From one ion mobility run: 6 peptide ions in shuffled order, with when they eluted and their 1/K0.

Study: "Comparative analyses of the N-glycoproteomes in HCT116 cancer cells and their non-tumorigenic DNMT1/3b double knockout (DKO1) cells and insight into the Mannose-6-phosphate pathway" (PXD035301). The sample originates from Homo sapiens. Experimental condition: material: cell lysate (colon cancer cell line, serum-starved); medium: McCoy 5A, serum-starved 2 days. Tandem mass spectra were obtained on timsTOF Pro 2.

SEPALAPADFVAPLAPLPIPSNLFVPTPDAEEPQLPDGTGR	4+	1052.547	101.5	0.960
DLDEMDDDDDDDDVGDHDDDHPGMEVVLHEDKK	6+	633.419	49.3	0.829
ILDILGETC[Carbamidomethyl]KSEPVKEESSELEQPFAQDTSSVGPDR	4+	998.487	72.8	0.994
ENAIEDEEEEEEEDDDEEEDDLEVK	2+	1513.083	55.7	1.335
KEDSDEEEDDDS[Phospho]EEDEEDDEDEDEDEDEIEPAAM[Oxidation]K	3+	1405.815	42.1	1.099
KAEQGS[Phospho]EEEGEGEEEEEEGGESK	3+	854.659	15.0	0.869